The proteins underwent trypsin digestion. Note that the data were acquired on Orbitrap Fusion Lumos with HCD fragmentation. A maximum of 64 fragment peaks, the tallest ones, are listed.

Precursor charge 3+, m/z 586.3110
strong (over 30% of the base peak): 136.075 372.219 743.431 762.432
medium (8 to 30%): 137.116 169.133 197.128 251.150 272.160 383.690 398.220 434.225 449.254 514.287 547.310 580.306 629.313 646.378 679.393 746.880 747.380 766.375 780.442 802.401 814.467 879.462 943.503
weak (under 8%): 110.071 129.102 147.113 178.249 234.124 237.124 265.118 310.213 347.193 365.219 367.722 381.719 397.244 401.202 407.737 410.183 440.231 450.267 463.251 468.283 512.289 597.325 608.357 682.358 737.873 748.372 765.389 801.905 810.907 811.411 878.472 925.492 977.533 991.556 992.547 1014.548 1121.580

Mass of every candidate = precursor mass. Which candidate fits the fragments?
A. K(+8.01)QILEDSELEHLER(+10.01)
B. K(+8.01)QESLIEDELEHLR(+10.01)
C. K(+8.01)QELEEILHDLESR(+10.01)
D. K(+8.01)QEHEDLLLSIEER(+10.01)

C, sequence K(+8.01)QELEEILHDLESR(+10.01).

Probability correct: 0.99
Ion assignments:
110.071 → H immonium
272.160 → y2
383.690 → y6²⁺
401.202 → y3
440.231 → y7²⁺
514.287 → y4
580.306 → precursor-H2O³⁺
629.313 → y5
682.358 → y11²⁺
737.873 → y12-H2O²⁺
746.880 → y12²⁺
747.380 → b6-H2O
765.389 → b6
766.375 → y6
801.905 → y13-H2O²⁺
802.401 → y13-NH3²⁺
810.907 → y13²⁺
811.411 → y13²⁺ M+1
878.472 → b7
879.462 → y7
991.556 → b8
992.547 → y8
1121.580 → y9